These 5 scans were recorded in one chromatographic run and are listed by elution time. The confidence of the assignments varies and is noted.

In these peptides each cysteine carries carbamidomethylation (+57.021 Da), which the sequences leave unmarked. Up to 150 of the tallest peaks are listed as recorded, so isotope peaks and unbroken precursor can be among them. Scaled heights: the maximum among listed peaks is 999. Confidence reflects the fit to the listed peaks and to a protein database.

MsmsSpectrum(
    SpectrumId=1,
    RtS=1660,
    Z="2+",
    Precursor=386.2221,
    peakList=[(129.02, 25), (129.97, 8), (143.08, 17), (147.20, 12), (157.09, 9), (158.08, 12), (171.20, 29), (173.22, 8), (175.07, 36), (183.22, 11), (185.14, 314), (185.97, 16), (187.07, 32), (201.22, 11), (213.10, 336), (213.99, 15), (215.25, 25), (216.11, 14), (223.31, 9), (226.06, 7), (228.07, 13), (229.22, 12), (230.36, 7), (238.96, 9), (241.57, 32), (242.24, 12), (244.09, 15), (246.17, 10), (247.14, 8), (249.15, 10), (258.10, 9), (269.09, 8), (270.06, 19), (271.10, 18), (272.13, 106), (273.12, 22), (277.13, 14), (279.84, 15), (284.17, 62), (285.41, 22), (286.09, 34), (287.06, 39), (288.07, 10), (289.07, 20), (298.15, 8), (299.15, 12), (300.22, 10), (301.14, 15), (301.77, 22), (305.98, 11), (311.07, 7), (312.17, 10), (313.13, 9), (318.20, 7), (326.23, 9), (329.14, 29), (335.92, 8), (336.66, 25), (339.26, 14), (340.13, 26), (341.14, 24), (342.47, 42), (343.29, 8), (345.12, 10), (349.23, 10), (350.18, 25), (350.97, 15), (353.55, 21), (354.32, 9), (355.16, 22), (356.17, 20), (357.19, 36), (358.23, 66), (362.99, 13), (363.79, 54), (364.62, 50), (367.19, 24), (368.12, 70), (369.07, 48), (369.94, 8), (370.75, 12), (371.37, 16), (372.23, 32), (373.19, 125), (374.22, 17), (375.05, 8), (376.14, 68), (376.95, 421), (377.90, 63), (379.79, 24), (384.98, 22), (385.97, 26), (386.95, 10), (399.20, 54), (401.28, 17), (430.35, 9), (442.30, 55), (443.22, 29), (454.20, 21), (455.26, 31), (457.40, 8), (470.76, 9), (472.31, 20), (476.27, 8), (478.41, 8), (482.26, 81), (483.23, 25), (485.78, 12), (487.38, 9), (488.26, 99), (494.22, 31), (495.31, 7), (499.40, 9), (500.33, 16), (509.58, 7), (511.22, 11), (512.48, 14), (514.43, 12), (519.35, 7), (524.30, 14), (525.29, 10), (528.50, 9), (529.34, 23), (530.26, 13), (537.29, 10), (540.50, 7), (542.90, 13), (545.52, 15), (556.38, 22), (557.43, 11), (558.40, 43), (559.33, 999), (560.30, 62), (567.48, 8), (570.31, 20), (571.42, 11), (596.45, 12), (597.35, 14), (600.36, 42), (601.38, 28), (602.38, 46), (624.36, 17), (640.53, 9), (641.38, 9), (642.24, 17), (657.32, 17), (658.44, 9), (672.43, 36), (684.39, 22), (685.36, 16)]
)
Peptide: VLADPTR
Est. probability: 75%
Other possibilities: another sequence or form 25%
Assigned peaks: 175.07 is y1+ +R; 373.19 is y3+ +PT; 488.26 is y4+ +D; 559.33 is y5+ +A; 672.43 is y6+ +L; 213.10 is b2+ +VL; 284.17 is b3+ +A; 399.20 is b4+ +D; 355.16 is y3-H2O+; 185.14 is a2+; 376.95 is prec-H2O++; 374.22 is y3+ isotope; 560.30 is y5+ isotope

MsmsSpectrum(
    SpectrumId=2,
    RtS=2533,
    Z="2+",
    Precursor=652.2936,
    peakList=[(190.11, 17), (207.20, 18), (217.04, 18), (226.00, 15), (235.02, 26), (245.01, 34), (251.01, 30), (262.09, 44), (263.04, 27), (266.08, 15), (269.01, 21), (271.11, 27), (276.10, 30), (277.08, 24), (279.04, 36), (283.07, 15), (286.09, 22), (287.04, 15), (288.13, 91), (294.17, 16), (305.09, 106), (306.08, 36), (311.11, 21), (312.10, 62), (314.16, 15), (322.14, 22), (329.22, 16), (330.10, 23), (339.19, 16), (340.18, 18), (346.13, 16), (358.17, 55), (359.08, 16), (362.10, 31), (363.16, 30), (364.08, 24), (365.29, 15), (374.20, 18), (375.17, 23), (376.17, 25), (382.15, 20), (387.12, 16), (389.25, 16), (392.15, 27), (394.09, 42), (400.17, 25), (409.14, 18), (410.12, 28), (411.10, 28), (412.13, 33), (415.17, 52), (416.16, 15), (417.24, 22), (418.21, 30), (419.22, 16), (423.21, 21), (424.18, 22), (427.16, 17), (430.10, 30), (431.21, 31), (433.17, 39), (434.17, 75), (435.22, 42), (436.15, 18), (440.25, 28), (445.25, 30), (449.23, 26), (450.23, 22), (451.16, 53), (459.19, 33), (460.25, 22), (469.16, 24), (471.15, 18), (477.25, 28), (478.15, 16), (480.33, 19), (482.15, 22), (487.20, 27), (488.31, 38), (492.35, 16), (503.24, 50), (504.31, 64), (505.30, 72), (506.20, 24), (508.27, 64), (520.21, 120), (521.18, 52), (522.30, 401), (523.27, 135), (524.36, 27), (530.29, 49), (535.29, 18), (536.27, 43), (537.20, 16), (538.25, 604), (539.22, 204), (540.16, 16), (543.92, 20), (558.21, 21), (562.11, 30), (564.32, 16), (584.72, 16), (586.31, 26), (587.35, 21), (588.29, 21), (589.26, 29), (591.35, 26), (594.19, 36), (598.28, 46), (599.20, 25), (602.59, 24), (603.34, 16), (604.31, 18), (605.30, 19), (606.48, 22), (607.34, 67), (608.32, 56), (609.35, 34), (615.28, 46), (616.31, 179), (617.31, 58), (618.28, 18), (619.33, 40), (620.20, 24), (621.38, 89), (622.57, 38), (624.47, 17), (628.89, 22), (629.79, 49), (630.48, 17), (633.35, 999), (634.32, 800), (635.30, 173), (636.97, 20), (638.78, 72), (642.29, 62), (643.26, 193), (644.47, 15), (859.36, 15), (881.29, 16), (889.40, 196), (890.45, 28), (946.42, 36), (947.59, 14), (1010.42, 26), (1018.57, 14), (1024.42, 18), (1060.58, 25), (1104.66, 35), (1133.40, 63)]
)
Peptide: VADEPFDGDPNK
Est. probability: 50%
Other possibilities: another sequence or form 50%
Assigned peaks: 358.17 is y3+ +PNK; 530.29 is y5+ +GD; 889.40 is y8+ +PFD; 1133.40 is y10+ +DE; 286.09 is b3+ +VAD; 415.17 is b4+ +E; 946.42 is b9+; 643.26 is prec-H2O++; 359.08 is y3+ isotope; 416.16 is b4+ isotope; 890.45 is y8+ isotope; 947.59 is b9+ isotope

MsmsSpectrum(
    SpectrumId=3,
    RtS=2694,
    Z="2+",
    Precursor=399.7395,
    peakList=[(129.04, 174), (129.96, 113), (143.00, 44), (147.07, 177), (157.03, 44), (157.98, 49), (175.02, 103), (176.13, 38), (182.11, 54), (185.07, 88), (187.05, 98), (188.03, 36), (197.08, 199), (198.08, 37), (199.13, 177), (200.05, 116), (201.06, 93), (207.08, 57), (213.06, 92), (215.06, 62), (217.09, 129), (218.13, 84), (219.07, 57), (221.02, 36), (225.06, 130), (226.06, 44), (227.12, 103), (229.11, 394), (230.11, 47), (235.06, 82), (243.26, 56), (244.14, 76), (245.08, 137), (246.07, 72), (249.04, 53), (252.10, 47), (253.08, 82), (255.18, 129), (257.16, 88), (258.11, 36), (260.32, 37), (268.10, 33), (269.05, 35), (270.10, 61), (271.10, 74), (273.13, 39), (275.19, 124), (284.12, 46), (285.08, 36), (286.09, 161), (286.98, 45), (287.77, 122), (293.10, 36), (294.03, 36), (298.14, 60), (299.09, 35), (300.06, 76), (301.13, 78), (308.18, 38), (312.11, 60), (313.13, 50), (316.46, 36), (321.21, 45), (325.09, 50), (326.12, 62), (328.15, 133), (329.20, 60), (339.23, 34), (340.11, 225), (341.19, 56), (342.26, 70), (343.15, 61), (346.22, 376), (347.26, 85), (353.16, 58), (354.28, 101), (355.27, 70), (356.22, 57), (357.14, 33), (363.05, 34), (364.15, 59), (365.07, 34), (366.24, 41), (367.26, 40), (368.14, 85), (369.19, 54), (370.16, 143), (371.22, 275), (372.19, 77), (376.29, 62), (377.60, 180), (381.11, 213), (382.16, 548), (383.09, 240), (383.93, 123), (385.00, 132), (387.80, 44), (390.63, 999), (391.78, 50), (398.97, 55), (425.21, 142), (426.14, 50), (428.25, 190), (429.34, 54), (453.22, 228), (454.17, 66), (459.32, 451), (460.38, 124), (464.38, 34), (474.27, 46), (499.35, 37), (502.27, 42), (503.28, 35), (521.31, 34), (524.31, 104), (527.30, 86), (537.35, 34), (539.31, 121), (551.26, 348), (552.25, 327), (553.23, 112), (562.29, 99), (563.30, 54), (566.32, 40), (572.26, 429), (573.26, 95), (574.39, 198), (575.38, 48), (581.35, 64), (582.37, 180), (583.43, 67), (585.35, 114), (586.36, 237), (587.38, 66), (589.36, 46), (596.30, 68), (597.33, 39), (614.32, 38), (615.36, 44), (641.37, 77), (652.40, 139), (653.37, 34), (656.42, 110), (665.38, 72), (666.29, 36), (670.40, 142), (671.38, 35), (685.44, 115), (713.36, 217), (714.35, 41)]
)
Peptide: [Gln->pyro-Glu]-QIDLAKK
Est. probability: 80%
Other possibilities: another sequence or form 20%
Assigned peaks: 147.07 is y1+ +K; 275.19 is y2+ +K; 346.22 is y3+ +A; 459.32 is y4+ +L; 574.39 is y5+ +D; 287.77 is y5++; 225.06 is b2+ +[Gln->pyro-Glu]-QI; 340.11 is b3+ +D; 453.22 is b4+ +L; 524.31 is b5+ +A; 652.40 is b6+ +K; 129.04 is y1-H2O+; 257.16 is y2-H2O+; 670.40 is y6-NH3+; 207.08 is b2-H2O+; 197.08 is a2+; 312.11 is a3+; 390.63 is prec-H2O++; 454.17 is b4+ isotope; 460.38 is y4+ isotope; 575.38 is y5+ isotope; 653.37 is b6+ isotope; 671.38 is y6-NH3+ isotope

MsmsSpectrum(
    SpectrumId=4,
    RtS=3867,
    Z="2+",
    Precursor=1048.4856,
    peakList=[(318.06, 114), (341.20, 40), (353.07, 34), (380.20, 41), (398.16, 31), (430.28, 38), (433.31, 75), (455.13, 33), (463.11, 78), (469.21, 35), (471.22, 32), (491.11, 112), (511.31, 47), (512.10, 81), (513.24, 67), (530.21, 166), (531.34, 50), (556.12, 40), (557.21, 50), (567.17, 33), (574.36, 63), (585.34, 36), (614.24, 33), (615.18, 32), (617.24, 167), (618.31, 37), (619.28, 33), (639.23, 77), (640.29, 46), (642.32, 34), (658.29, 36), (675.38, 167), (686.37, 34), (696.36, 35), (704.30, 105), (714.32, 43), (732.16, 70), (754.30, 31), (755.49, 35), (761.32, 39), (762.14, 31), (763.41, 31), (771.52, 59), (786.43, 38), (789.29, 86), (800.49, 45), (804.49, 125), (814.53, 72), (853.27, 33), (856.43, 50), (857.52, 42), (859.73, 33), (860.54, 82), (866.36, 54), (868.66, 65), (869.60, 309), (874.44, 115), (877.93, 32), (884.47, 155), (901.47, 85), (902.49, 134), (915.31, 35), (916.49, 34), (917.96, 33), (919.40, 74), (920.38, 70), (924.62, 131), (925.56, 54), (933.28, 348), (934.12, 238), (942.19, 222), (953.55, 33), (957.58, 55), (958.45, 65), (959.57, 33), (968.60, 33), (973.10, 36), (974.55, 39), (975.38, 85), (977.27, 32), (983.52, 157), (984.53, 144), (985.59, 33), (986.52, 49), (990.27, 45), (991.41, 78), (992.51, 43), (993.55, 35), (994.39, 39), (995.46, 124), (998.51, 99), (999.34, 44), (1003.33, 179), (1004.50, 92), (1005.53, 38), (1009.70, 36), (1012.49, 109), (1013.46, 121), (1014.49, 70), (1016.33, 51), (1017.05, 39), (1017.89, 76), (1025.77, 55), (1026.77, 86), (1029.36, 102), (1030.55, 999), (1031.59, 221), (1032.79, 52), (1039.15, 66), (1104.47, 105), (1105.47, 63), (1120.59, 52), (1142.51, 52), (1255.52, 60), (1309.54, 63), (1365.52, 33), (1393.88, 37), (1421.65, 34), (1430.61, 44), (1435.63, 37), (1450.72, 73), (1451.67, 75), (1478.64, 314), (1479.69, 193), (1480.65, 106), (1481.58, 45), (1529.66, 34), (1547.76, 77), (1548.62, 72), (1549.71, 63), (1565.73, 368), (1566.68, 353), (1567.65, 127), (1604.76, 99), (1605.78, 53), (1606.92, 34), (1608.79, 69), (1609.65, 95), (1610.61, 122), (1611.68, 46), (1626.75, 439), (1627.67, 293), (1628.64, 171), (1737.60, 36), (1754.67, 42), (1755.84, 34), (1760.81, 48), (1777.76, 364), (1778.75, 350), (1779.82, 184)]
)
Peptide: unassigned

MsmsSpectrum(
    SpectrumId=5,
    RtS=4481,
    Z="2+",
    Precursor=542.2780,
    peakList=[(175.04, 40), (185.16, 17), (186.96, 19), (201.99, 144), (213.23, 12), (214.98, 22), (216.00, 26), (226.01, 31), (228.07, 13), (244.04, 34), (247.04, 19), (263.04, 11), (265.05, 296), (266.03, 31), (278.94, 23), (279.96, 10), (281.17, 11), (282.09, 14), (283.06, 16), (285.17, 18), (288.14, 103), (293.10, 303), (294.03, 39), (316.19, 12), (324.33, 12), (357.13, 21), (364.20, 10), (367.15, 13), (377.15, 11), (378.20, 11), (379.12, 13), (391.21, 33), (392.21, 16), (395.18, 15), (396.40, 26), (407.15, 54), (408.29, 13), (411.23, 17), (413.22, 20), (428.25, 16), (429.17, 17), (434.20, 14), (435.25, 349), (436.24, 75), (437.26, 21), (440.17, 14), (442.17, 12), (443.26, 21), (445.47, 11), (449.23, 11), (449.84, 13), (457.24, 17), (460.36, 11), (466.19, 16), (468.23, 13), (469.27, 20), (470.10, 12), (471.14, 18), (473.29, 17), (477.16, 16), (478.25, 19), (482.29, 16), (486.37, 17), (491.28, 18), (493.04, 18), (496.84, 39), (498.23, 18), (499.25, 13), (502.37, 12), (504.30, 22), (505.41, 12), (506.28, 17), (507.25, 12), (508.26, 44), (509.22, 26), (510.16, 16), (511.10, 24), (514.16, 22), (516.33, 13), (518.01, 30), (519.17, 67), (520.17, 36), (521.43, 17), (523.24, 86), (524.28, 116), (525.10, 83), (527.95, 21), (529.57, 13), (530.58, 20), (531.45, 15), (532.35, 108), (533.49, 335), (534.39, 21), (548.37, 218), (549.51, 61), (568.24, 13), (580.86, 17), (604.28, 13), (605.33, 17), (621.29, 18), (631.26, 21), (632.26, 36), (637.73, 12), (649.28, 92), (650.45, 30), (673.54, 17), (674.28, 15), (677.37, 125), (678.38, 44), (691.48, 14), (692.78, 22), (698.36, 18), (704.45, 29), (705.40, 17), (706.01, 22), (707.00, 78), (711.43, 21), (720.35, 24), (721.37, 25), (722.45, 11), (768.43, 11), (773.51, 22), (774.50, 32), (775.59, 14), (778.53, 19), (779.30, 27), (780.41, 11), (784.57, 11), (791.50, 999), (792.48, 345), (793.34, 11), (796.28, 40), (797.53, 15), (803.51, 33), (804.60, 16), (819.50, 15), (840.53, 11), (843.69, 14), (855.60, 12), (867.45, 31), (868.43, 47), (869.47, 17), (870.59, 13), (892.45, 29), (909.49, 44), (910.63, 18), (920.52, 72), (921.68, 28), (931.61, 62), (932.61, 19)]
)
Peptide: DKYIEM[Oxidation]IR
Est. probability: 75%
Other possibilities: another sequence or form 25%
Assigned peaks: 175.04 is y1+ +R; 288.14 is y2+ +I; 435.25 is y3+ +M[Oxidation]; 677.37 is y5+ +IE; 244.04 is b2+ +DK; 407.15 is b3+ +Y; 649.28 is b5+ +IE; 796.28 is b6+ +M[Oxidation]; 909.49 is b7+ +I; 226.01 is b2-H2O+; 631.26 is b5-H2O+; 632.26 is b5-NH3+; 779.30 is b6-NH3+; 892.45 is b7-NH3+; 533.49 is prec-H2O++; 408.29 is b3+ isotope; 436.24 is y3+ isotope; 650.45 is b5+ isotope; 678.38 is y5+ isotope; 780.41 is b6-NH3+ isotope; 910.63 is b7+ isotope

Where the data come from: Sample: Thermaerobacillus caldiproteolyticus. The sample: strain: 1A02591; material: culture supernatant (secretome); medium: casein medium (0.3% casein, 0.2% yeast extract, artificial seawater, pH 7.5); time: 12 h growth at 55°C; extract: TCA/acetone precipitated proteins, trypsin digest; genome: JAEILW000000000. The proteins had been digested by trypsin. The instrument in this experiment was LTQ Orbitrap Elite; ions were fragmented by CID. MS2 resolution: low (0.5 m/z tolerance).